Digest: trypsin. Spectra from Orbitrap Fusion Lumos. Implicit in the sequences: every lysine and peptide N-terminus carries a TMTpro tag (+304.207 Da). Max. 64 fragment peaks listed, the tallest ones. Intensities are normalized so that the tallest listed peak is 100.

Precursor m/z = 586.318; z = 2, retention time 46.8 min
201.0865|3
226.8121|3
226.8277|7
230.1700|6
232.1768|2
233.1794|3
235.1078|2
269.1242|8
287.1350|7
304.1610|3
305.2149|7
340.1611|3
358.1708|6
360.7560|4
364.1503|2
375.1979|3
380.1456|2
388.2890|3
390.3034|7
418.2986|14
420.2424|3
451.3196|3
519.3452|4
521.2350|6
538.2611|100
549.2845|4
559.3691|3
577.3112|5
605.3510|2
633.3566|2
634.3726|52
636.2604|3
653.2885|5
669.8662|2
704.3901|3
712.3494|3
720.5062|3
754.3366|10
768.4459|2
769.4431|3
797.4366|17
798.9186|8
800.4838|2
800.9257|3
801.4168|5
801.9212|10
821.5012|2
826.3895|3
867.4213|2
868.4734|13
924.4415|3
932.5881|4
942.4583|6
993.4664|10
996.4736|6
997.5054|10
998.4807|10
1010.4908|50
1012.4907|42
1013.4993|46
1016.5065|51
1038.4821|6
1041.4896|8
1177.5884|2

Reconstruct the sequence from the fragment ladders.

Precursor: m/z 586.318; charge: 2+; neutral mass: 1170.621 Da.

y ions read from the C-terminal end; the starting point is water plus a proton (19.018):
y2 304.1610: +285.1432 = possibly E + R, or V + W (order not shown)
y3 375.1979: +71.0369 = A
y4 538.2611: +163.0632 = Y
y5 653.2885: +115.0274 = D
y6 754.3366: +101.0481 = T
The last y ion falls 417.29 short of MH+, which corresponds to L/I with the terminal +304.21

b series, read from the N-terminus, starting from a proton (1.007):
b1 418.2986: +417.2913 = L/I with the terminal +304.21
b2 519.3452: +101.0466 = T
b3 634.3726: +115.0274 = D
b4 797.4366: +163.0640 = Y
b5 868.4734: +71.0368 = A
Gap between the last b ion and the whole peptide (MH+, less water): 285.14 = possibly E + R, or V + W (order not shown)

Putting the steps together: LTDYA<285.1432>. This is not a full sequence. Leu and Ile weigh the same, so both are written L.

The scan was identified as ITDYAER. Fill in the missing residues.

The gap of 285.1432 is ER, calculated 285.144.
The peptide's calculated mass is 1170.621 Da.

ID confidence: near certain
Identified fragments: 538.2611: y4, 634.3726: b3, 797.4366: b4, 418.2986: b1, 868.4734: b5, 754.3366: y6, 287.1350: y2-17, 305.2149: cleaved tag, 390.3034: a1, 358.1708: y3-17, 521.2350: y4-17, 653.2885: y5, 577.3112: p-18^2, 519.3452: b2, 375.1979: y3, 769.4431: a4, 304.1610: y2, 636.2604: y5-17, 201.0865: int(AE), 235.1078: int(YA), 380.1456: int(TDY), 364.1503: int(YAE)
Another precursor seems to contribute: DEYNPDKLR [z=3] - 549.2845: b2, 712.3494: b3, 720.5062: y3, 826.3895: b4, 932.5881: y5